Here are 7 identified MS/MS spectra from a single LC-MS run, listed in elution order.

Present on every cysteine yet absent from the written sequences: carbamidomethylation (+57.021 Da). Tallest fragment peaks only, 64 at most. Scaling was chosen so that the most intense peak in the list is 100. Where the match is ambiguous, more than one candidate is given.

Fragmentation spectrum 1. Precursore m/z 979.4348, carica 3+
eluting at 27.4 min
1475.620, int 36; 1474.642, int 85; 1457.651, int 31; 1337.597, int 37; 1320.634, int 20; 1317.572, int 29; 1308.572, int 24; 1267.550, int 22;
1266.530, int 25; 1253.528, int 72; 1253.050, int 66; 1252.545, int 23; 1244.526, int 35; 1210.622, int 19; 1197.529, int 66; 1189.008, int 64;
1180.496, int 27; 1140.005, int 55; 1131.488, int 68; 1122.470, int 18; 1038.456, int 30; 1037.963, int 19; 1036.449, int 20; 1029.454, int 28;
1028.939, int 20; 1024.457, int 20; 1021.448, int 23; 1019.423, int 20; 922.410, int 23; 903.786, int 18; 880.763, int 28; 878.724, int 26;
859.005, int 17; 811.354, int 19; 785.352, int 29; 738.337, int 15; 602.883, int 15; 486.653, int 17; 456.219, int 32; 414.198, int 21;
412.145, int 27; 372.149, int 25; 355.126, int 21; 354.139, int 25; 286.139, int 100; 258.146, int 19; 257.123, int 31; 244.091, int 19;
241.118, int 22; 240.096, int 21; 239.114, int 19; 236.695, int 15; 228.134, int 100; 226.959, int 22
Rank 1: DAVQQDGFNSLNTAHATENHGTGNHTAQ at M+1 - 90%
Organism: Homo sapiens | Order taken from the database: D1-V3, G7-F8, N9-A14, T17-E18, G21-N24, H25-Q28
Fragment ions: 228.134 is int VQ; 286.139 is b3; 1474.642 is y14; 1131.488 is y22-NH3^2+; 1197.529 is y23^2+; 1253.050 is y24-NH3^2+; 1189.008 is y23-NH3^2+; 1140.005 is y22^2+; 1337.597 is y13; 456.219 is y4; 257.123 is int QQ; 1038.456 is y20^2+ 13C; 785.352 is y8; 1029.454 is y20-NH3^2+; 1266.530 is y12; 372.149 is int QQD; 922.410 is y9; 1252.545 is y24-H2O^2+; 414.198 is b4; 1019.423 is y10-NH3; 1036.449 is y10; 239.114 is int HT; 258.146 is a3; 244.091 is int QD; 1037.963 is y20^2+

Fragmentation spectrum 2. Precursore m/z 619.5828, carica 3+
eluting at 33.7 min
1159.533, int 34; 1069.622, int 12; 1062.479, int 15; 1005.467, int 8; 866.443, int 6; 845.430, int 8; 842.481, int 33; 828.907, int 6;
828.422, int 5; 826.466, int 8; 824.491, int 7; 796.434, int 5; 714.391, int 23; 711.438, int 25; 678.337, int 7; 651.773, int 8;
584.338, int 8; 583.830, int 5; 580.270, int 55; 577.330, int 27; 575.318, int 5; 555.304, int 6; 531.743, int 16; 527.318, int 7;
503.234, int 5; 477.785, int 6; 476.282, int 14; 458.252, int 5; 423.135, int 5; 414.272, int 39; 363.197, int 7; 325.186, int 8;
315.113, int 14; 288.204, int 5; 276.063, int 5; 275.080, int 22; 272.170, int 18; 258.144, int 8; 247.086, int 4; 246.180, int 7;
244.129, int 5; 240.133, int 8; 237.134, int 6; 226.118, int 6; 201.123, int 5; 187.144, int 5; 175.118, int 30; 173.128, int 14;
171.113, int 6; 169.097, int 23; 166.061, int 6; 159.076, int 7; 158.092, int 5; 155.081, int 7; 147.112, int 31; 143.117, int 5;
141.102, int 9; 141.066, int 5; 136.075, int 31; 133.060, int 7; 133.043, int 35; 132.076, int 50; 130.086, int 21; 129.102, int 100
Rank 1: NCFDCPGCMHTLSTR at M+1 - 90%
Organism: Homo sapiens | Order taken from the database: N1-C2, F3-C5, S13-T14
Fragment ions: 580.270 is y10^2+; 133.043 is imm(C(cam)); 1159.533 is y10; 175.118 is y1; 577.330 is y5; 714.391 is y6; 275.080 is b2; 531.743 is y9^2+; 1062.479 is y9; 315.113 is int CPG; 476.282 is y4; 651.773 is y11-NH3^2+; 1005.467 is y8; 845.430 is y7; 363.197 is y3; 158.092 is y1-NH3; 503.234 is y8^2+; 423.135 is int CFD; 247.086 is a2

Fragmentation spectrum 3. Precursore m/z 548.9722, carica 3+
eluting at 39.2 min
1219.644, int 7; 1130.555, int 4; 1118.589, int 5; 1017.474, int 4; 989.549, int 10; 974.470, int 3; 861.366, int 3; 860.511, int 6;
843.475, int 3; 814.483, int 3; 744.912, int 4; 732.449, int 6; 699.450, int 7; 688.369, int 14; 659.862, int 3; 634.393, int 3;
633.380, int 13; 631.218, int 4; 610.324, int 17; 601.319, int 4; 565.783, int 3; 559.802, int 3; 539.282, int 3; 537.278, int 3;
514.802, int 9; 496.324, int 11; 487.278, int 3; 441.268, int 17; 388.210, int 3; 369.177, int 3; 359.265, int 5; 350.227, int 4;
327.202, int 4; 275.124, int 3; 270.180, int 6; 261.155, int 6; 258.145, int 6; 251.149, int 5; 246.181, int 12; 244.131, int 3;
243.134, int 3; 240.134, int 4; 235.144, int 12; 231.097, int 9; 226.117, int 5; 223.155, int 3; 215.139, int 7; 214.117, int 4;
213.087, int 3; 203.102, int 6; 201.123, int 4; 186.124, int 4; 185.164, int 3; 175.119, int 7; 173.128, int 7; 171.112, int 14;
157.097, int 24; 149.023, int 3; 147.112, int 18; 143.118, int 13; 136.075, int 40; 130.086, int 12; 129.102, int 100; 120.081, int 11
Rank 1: GVIGVTEEQVHHIVK - 99%
Organism: Homo sapiens | Order taken from the database: G1-V2
Fragment ions: 129.102 is a2; 157.097 is b2; 147.112 is y1; 610.324 is y10^2+; 688.369 is y12^2+; 171.112 is int IG; 143.118 is int IG-CO; 633.380 is y5; 246.181 is y2; 130.086 is y1-NH3; 496.324 is y4; 989.549 is y8; 231.097 is int TE; 1219.644 is y10; 173.128 is int VT-CO; 203.102 is int TE-CO; 732.449 is y6; 860.511 is y7; 258.145 is int GVT; 270.180 is b3; 1118.589 is y9; 251.149 is int HI; 359.265 is y3; 744.912 is y13^2+; 201.123 is int VT; 601.319 is y10-H2O^2+; 327.202 is b4; 240.134 is int GVT-H2O; 213.087 is int TE-H2O; 275.124 is int HH; 559.802 is y9^2+; 659.862 is y11^2+; 487.278 is int VHHI; 843.475 is y7-NH3; 388.210 is int HHI; 223.155 is int HI-CO

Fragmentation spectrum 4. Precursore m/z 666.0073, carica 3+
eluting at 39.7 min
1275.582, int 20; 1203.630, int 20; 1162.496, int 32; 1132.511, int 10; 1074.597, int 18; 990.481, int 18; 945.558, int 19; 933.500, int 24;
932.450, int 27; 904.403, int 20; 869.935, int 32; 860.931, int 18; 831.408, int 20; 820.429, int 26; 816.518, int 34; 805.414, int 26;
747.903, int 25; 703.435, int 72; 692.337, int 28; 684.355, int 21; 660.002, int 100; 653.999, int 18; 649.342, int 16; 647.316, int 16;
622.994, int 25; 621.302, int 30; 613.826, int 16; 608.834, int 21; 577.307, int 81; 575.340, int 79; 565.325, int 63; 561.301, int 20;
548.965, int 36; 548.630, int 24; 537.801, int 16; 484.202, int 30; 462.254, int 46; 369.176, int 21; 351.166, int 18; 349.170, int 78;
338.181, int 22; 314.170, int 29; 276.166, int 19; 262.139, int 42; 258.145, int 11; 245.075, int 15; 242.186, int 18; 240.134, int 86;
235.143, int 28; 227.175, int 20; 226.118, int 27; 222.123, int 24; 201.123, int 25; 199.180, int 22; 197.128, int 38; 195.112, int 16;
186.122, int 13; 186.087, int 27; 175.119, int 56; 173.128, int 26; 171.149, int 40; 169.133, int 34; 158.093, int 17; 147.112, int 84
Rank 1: EKEDKYEEEIKLLSDK - 99%
Organism: Homo sapiens | Order taken from the database: K5-Y6
Fragment ions: 660.002 is p-H2O^3+; 240.134 is b2-H2O; 147.112 is y1; 575.340 is y5; 349.170 is y3; 703.435 is y6; 462.254 is y4; 262.139 is y2; 816.518 is y7; 869.935 is y14^2+; 1162.496 is b9-H2O; 484.202 is b4-H2O; 173.128 is int LS-CO; 805.414 is y13^2+; 201.123 is int LS; 747.903 is y12^2+; 622.994 is y15^3+; 199.180 is int LL-CO; 369.176 is b3-H2O; 904.403 is b7-H2O; 1203.630 is y10; 227.175 is int LL; 1275.582 is b10-H2O; 945.558 is y8; 860.931 is y14-H2O^2+; 1074.597 is y9; 242.186 is int IK; 537.801 is y9^2+; 245.075 is int ED; 258.145 is b2

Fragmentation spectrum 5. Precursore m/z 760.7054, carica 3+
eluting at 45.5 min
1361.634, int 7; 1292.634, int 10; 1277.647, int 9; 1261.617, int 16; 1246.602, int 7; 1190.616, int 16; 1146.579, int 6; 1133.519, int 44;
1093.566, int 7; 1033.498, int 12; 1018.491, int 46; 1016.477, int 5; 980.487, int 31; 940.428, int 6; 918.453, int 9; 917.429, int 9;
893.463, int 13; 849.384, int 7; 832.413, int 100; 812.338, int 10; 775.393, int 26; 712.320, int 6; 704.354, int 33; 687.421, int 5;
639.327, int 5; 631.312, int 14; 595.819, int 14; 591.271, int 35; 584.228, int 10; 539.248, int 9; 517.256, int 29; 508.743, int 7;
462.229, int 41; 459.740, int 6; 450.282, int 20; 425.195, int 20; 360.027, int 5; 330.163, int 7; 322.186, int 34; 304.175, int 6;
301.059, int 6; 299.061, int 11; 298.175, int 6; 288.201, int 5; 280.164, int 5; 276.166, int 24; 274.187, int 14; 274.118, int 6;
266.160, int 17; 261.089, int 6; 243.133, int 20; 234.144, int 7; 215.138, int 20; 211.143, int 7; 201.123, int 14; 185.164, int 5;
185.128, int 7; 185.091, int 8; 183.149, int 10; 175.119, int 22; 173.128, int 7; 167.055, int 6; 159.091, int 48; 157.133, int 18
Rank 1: ALHKPENQDIDWGALEGETR at M+1 - 90%
Organism: Homo sapiens | Order taken from the database: A1-L2, P5-Q8, G17-E18
Fragment ions: 832.413 is y8; 159.091 is imm(W); 1018.491 is y9; 1133.519 is y10; 462.229 is y4; 591.271 is y5; 322.186 is b3; 704.354 is y6; 517.256 is b9^2+; 775.393 is y7; 276.166 is y2; 175.119 is y1; 450.282 is b4; 215.138 is int LE-CO; 243.133 is int LE; 157.133 is a2; 266.160 is int HK; 1261.617 is b11; 631.312 is b11^2+; 1033.498 is b9; 584.228 is int PENQD; 1246.602 is y11; 508.743 is b9-NH3^2+; 185.128 is b2; 1361.634 is y12; 1146.579 is b10; 304.175 is b3-H2O; 459.740 is b8^2+; 1016.477 is b9-NH3

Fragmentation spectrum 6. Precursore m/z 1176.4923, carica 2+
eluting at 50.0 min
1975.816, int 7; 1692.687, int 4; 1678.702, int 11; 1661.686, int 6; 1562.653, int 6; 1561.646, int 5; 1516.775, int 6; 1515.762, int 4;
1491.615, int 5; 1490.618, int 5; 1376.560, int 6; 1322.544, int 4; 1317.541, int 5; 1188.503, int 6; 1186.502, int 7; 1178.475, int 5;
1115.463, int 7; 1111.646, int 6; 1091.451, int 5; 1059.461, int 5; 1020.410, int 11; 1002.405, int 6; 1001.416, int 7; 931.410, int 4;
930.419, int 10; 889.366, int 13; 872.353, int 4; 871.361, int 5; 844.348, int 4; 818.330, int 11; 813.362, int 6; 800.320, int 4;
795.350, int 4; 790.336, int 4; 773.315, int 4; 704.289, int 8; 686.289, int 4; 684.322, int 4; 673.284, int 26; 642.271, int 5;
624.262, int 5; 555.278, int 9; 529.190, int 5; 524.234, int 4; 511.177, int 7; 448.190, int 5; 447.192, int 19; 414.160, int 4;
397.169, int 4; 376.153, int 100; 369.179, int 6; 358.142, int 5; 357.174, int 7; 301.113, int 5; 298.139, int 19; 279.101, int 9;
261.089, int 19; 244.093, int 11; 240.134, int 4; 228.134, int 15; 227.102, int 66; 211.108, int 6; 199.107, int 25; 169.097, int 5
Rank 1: LNEGSSAMANGMEEKEPEAPEM at M+1 - 90%
Organism: Homo sapiens | Order taken from the database: L1-N2, G4-A7, G11-M12, K15-E16, P17-E18, E21-M22
Fragment ions: 376.153 is y3; 227.102 is int EP; 673.284 is y6; 199.107 is int EP-CO; 298.139 is int PEA; 261.089 is y2-H2O; 447.192 is y4; 228.134 is b2; 244.093 is int NE; 1678.702 is b16; 930.419 is y8; 279.101 is y2; 1975.816 is b19; 357.174 is b3; 1376.560 is y12; 1188.503 is y10; 211.108 is b2-NH3; 1562.653 is y14 13C; 1661.686 is b16-NH3; 1561.646 is y14; 642.271 is b7-NH3; 301.113 is int NEG; 1059.461 is y9; 358.142 is y3-H2O; 1491.615 is y13 13C; 169.097 is int AP; 1490.618 is y13; 524.234 is int PEAPE; 1692.687 is y15; 773.315 is b8-NH3; 397.169 is b4-NH3; 844.348 is b9-NH3; 790.336 is b8

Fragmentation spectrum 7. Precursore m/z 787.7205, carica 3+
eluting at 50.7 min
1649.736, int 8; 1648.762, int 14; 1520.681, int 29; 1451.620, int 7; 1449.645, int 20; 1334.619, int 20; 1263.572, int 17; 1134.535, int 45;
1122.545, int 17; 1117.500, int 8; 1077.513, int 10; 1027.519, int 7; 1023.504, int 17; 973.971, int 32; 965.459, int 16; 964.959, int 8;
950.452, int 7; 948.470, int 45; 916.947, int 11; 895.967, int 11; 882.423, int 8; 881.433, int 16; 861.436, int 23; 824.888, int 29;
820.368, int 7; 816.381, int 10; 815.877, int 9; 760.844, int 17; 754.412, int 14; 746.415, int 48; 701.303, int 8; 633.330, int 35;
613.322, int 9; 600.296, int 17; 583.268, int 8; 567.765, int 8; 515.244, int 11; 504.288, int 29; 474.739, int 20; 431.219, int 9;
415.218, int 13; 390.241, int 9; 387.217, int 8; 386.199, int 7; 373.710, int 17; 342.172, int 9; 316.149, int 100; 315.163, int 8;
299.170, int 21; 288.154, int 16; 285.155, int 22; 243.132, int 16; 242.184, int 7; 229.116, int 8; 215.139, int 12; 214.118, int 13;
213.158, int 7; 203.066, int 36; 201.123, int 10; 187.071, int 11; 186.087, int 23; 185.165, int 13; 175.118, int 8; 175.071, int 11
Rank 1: SDLVNAIKADAEGESDLENSRK - 99%
Organism: Homo sapiens | Order taken from the database: S1-D2, S20-K22
Fragment ions: 316.149 is b3; 746.415 is y6; 948.470 is y8; 1134.535 is y10; 203.066 is b2; 633.330 is y5; 973.971 is y18^2+; 504.288 is y4; 824.888 is y15^2+; 1520.681 is y14; 186.087 is int NA; 861.436 is y7; 285.155 is int VNA; 299.170 is int NAI; 474.739 is y8^2+; 1334.619 is y12; 1449.645 is y13; 1023.504 is y19^2+; 1263.572 is y11; 600.296 is b6; 373.710 is y6^2+; 760.844 is y14^2+; 881.433 is y16^2+; 965.459 is y18-NH3^2+; 243.132 is int LE; 288.154 is a3; 1648.762 is y15; 415.218 is b4; 185.165 is int LV-CO; 214.118 is int VN; 215.139 is int LE-CO; 916.947 is y17^2+; 175.071 is a2; 187.071 is int AD; 1077.513 is y9; 816.381 is y15-NH3^2+; 201.123 is int DL-CO; 815.877 is y15-H2O^2+; 431.219 is y7^2+; 390.241 is y3; 229.116 is int DL; 583.268 is b6-NH3; 567.765 is y10^2+; 1117.500 is y10-NH3; 964.959 is y18-H2O^2+; 315.163 is int KAD; 242.184 is int IK; 213.158 is int LV; 386.199 is int KADA

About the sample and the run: The sample originates from Homo sapiens. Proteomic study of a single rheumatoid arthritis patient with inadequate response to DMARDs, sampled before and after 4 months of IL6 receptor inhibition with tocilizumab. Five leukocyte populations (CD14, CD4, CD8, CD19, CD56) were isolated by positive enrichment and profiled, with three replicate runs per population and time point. The sample: clinical group: rheumatoid arthritis; material: CD4+ T cells; treatment: tocilizumab; time: 4 months; method: LC-MS/MS Q Exactive. Dissociation method: HCD.